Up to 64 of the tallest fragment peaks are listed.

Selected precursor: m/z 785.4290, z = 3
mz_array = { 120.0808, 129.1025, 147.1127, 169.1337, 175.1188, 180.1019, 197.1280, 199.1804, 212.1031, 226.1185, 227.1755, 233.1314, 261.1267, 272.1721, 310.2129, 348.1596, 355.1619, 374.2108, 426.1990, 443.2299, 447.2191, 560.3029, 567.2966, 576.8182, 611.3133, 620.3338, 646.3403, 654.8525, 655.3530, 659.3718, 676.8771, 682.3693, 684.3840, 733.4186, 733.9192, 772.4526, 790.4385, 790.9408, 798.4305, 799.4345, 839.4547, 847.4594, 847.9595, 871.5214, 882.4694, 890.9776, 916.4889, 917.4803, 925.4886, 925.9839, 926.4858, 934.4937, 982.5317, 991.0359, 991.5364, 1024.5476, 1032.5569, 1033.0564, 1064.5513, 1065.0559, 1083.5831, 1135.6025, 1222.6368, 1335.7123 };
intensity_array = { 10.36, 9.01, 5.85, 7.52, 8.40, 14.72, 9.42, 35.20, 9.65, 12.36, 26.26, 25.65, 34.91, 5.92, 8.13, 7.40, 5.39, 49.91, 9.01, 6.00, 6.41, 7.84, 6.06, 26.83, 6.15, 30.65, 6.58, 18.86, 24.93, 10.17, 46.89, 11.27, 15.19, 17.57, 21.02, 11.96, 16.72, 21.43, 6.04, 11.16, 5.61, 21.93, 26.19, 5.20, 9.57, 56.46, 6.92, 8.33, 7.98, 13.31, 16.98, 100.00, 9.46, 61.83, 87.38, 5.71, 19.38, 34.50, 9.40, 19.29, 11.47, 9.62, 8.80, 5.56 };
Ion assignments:
m/z 175.1188: y1
m/z 272.1721: y2
m/z 684.3840: y6
m/z 576.8182: y11^2
m/z 620.3338: y12^2
m/z 676.8771: y13^2
m/z 733.4186: y14^2
m/z 790.4385: y15^2
m/z 847.4594: y16^2
m/z 890.9776: y17^2
m/z 934.4937: y18^2
m/z 991.0359: y19^2
m/z 1064.5513: y20^2
m/z 227.1755: b2
m/z 374.2108: b3
m/z 1135.6025: y11-17
m/z 1222.6368: y12-17
m/z 1335.7123: y13-17
m/z 882.4694: y17-17^2
m/z 925.4886: y18-18^2
m/z 925.9839: y18-17^2
m/z 1032.5569: y20-64^2
m/z 310.2129: b3-64
m/z 1033.0564: b20-18^2
m/z 199.1804: a2
m/z 233.1314: int(LM(ox)-28)
m/z 261.1267: int(LM(ox))
m/z 348.1596: int(M(ox)LS)
m/z 733.9192: y14^2 M+1
m/z 790.9408: y15^2 M+1
m/z 847.9595: y16^2 M+1
m/z 926.4858: y18-17^2 M+1
m/z 991.5364: y19^2 M+1
m/z 1065.0559: y20^2 M+1
Rank 1: ILM(ox)LSSNNILSPASGRPLAMPR 99%
Monoisotopic mass: 2353.2610 Da
Explained intensity: 76%
Backbone bonds with an ion: 13 of 21
Measured neutral mass: 2353.265 Da

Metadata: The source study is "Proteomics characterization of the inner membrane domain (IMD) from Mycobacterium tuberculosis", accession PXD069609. Species of origin: Mycobacterium tuberculosis TBR27. Membrane domains of Mycobacterium tuberculosis were separated by sucrose density gradient into the inner membrane domain (IMD) and the conventional plasma membrane-cell wall fraction (PM-CW). Proteomes were compared in biological triplicates. A separate IP experiment used PyrD-HA to purify IMD vesicles, with wild-type as negative control. Sample details: material: inner membrane domain fraction; medium: Middlebrook 7H9 with OADC. Digestion: trypsin. Measured on Q Exactive.